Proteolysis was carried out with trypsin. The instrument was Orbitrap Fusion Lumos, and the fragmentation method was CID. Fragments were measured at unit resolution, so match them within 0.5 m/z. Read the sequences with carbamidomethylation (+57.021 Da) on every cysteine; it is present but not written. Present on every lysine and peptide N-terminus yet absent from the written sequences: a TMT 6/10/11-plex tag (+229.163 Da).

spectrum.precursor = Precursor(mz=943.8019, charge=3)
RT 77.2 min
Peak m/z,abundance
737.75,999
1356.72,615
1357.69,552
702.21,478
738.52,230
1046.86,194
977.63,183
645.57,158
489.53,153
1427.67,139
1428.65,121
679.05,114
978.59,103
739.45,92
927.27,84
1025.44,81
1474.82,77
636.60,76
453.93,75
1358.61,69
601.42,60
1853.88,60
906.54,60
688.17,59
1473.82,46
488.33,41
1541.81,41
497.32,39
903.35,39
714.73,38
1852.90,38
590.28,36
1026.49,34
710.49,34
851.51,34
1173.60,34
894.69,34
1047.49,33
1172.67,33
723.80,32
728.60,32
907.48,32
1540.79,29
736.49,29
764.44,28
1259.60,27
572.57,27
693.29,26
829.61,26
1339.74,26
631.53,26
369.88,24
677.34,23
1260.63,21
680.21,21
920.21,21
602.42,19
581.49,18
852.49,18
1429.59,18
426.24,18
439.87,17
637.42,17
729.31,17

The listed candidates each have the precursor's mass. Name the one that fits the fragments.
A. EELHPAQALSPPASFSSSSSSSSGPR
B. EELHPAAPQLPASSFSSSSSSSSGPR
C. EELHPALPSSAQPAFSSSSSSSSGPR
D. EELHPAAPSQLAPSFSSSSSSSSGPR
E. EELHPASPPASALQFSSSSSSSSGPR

Best fit: D
Count of matched b and y ions: 20 for A, 21 for B, 18 for C, 31 for D and 17 for E.

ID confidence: 99%
Assignments:
590.28 → y6
677.34 → y7
764.44 → y8
851.51 → y9
1025.44 → y11
1172.67 → y12
1259.60 → y13
1356.72 → y14
679.05 → y14^2
1427.67 → y15
1540.79 → y16
1852.90 → y19
927.27 → y19^2
1046.86 → y22^2
488.33 → b2
601.42 → b3
369.88 → b4^2
906.54 → b6
453.93 → b6^2
977.63 → b7
489.53 → b7^2
645.57 → b10^2
702.21 → b11^2
1473.82 → b12
737.75 → b12^2
829.61 → b14^2
710.49 → a4
602.42 → b3 13C
852.49 → y9 13C
907.48 → b6 13C
978.59 → b7 13C
1026.49 → y11 13C
1260.63 → y13 13C
1357.69 → y14 13C
1428.65 → y15 13C